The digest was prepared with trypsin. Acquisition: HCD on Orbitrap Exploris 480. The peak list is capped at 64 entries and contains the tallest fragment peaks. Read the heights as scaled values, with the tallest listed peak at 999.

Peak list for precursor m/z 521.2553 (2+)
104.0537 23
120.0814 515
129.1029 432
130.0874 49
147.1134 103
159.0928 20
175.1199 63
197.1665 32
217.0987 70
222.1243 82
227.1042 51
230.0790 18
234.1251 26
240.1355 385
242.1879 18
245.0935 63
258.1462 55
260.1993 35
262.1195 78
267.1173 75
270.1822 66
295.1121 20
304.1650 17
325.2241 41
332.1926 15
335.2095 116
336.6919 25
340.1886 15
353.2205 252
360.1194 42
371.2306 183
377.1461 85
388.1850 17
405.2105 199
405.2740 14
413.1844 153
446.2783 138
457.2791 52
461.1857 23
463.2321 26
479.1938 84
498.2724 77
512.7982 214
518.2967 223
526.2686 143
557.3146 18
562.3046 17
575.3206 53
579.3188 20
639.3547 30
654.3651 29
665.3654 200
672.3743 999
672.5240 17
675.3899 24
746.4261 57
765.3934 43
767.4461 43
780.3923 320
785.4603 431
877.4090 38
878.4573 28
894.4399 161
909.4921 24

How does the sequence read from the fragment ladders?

With a charge of 2+, the precursor at m/z 521.2553 amounts to 1040.496 Da as a neutral molecule.

In the y series, reading runs from the C-terminus and begins at water plus a proton (19.018):
y1 175.1199: +156.1021 = R
y2 304.1650: +129.0451 = E
y3 405.2105: +101.0455 = T
y4 518.2967: +113.0862 = L/I
y5 665.3654: +147.0687 = F
y6 780.3923: +115.0269 = D
y7 894.4399: +114.0476 = N
How far from the last y ion to MH+? 147.06 = F

b series (read from the N-terminus; start 1.007, a proton):
b2 262.1195: +261.1122 = a gap consistent with F + N
b3 377.1461: +115.0266 = D

Match = FNDFITER, mass (calc.) = 1040.493 Da. The masses do not tell L from I, so that choice is not read from the ladders.

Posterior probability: 0.99
What each peak is: F immonium 120.0814; y(1) 175.1199; a(2) 234.1251; b(2)-NH3 245.0935; b(2) 262.1195; y(2) 304.1650; b(3)-NH3 360.1194; b(3) 377.1461; y(3)-NH3 388.1850; y(3) 405.2105; y(4) 518.2967; y(5) 665.3654; y(6) 780.3923; y(7)-NH3 877.4090; y(7) 894.4399
Apparently also in the isolation window: EKLPEWLK (2+, m/z 521.80): y(1) 147.1134; b(2) 258.1462; y(2) 260.1993; b(3) 371.2306; y(3) 446.2783; y(4) 575.3206; y(5) 672.3743; y(6) 785.4603